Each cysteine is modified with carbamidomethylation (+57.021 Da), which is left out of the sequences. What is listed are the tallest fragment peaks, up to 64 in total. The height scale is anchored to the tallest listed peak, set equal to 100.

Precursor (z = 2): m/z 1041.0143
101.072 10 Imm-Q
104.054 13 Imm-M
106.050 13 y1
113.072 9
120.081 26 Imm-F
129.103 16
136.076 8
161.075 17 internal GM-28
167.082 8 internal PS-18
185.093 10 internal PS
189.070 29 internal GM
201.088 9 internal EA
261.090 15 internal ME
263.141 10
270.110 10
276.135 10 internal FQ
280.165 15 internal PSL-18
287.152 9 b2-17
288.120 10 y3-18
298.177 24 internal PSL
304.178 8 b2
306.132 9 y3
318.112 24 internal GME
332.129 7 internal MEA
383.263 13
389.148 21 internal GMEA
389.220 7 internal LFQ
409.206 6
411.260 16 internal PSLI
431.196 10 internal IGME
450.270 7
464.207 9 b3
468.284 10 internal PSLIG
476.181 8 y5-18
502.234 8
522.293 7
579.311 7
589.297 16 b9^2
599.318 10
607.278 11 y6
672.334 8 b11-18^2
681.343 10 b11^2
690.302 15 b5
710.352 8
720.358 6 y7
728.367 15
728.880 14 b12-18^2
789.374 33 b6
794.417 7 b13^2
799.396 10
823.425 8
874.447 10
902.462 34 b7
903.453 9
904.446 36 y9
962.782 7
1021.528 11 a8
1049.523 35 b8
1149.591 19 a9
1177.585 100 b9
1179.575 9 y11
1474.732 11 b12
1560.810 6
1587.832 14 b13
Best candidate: FRCPEVLFQPSLIGMEAS, probability 99%
Molecular formula: C93H145N23O27S2 | Matched intensity: 80% | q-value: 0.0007 | Cleavage: one end was not made by the enzyme

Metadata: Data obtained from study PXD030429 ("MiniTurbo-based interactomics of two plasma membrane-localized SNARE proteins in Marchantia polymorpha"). The origin of the sample is Marchantia polymorpha. Streptavidin or Myc-Trap pulldown, on-bead trypsin digestion, stage-tip desalting; nanoLC C18 (EASY-nLC) coupled to Q Exactive (Plus), DDA Top10/Top15 HCD. The peptides come from proteins digested with trypsin. Which instrument and fragmentation? Q Exactive and HCD.